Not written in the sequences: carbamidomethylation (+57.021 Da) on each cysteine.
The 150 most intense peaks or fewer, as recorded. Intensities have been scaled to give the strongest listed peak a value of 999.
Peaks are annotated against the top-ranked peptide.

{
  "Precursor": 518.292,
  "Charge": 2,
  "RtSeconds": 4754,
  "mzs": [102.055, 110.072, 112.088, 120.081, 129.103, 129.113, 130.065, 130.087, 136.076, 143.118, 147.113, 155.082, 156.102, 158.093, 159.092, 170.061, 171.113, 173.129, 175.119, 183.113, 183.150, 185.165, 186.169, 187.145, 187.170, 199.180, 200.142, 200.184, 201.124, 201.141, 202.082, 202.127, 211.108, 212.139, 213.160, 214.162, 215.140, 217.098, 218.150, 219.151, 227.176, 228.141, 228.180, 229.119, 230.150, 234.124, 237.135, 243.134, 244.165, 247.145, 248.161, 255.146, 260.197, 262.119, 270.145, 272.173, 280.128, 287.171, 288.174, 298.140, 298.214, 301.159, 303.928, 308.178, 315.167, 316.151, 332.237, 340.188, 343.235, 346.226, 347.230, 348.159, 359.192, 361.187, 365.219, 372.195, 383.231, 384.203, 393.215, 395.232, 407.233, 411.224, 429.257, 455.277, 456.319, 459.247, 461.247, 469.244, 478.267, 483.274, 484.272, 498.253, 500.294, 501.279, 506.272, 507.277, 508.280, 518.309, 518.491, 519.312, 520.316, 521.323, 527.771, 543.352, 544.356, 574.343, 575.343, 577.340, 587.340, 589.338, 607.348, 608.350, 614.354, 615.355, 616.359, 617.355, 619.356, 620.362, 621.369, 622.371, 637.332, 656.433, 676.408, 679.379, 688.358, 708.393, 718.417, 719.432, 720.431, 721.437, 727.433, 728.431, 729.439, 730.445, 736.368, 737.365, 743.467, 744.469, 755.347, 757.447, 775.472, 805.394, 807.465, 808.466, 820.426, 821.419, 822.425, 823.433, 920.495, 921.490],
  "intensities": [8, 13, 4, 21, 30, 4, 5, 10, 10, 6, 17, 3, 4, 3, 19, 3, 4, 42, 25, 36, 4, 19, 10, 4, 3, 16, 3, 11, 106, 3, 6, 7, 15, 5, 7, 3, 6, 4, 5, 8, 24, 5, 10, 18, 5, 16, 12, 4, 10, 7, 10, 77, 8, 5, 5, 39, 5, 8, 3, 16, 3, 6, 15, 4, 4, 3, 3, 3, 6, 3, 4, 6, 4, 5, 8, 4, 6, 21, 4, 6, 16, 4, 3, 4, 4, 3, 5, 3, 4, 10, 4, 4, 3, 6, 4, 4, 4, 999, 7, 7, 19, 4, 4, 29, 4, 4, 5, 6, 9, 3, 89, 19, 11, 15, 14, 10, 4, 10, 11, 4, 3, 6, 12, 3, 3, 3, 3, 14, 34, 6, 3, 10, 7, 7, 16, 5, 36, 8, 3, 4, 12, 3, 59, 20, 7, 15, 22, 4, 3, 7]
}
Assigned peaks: {"102.055": "a1", "129.103": "y1-H2O", "130.087": "y1-NH3", "147.113": "y1", "201.124": "a2", "202.127": "a2 M+1", "211.108": "b2-H2O", "229.119": "b2", "260.197": "y2", "298.140": "b3-H2O", "316.151": "b3", "343.235": "y3-CH4SO", "348.159": "internal SLM[+15.9949]", "395.232": "y7-H2O(2+)", "407.233": "y3", "411.224": "b4-H2O", "456.319": "y4-CH4SO", "461.247": "internal LSLM[+15.9949]", "498.253": "b5-H2O", "520.316": "y4", "521.323": "y4 M+1", "543.352": "y5-CH4SO", "544.356": "y5-CH4SO M+1", "589.338": "y5-H2O", "607.348": "y5", "608.350": "y5 M+1", "656.433": "y6-CH4SO", "720.431": "y6", "721.437": "y6 M+1", "743.467": "y7-CH4SO", "744.469": "y7-CH4SO M+1", "807.465": "y7", "808.466": "y7 M+1"}
Leading candidate: EVSLSLM[+15.9949]LK (confidence 0.99)
Modifications: oxidation on M7
Calculated mass: 1034.5682 Da
Intensity explained: 24%
Taxon: Mus musculus
Precursor neutral mass: 1034.569 Da
Order not fixed by the main ion series: E1-V2

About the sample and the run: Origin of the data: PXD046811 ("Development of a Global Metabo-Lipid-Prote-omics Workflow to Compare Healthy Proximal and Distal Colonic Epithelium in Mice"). Sample from Mus musculus. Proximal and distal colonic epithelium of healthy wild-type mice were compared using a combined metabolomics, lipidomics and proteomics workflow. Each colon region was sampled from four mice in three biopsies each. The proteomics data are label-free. Experimental condition: genotype: wild type; health: healthy. Proteolysis was carried out with trypsin. Instrument: Q Exactive HF-X; fragmentation: HCD.